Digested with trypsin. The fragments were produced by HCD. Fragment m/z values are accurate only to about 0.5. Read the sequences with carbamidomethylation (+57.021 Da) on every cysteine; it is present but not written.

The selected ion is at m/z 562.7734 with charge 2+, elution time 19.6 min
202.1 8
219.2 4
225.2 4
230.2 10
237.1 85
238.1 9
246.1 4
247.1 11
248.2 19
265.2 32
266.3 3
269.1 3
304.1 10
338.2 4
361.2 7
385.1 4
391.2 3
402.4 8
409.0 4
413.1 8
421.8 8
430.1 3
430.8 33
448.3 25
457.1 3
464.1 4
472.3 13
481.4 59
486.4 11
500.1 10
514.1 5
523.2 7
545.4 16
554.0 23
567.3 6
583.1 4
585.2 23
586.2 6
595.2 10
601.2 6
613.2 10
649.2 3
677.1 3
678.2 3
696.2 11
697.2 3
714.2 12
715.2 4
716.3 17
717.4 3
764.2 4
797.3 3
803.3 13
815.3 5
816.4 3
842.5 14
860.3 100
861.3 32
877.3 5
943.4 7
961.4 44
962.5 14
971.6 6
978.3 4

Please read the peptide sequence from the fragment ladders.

A neutral mass of 1123.532 Da follows from the precursor at m/z 562.7734 with charge 2+.

y ions in order from the C-terminus, measured from water plus a proton (19.018):
y2 248.2: +229.2 = perhaps D + N, or K/Q + T (order unknown)
y3 361.2: +113.0 = L/I
y4 448.3: +87.1 = S
y5 585.2: +136.9 = H
y6 716.3: +131.1 = M
y7 803.3: +87.0 = S
y8 860.3: +57.0 = G
y9 961.4: +101.1 = T
Gap from the last y ion to MH+: 163.1 = Y

b ladder from the N-terminus, baseline proton = 1.007:
b2 265.2: +264.2 = perhaps T + Y (order unknown)
b4 409.0: +143.8 = perhaps G + S (order unknown)
b6 677.1: +268.1 = perhaps H + M (order unknown)
b7 764.2: +87.1 = S
b8 877.3: +113.1 = L/I
b9 978.3: +101.0 = T
The last b ion falls 128.2 short of MH+ minus water, which corresponds to K/Q

Calculated mass 1123.533 Da; matched peptide YTGSMHSLTK. Caveat: nothing in these steps tells L from I or K from Q.

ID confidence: 99%
Ion assignments: 230.2 y2-H2O, 237.1 a2, 247.1 b2-H2O, 248.2 y2, 265.2 b2, 304.1 b3-H2O, 361.2 y3, 391.2 b4-H2O, 409.0 b4, 430.8 y8(2+), 448.3 y4, 472.3 y9-H2O(2+), 481.4 y9(2+), 554.0 precursor-H2O(2+), 567.3 y5-H2O, 585.2 y5, 586.2 y5 13C, 649.2 a6, 677.1 b6, 716.3 y6, 717.4 y6 13C, 764.2 b7, 803.3 y7, 860.3 y8, 861.3 y8 13C, 877.3 b8, 943.4 y9-H2O, 961.4 y9, 962.5 y9 13C, 978.3 b9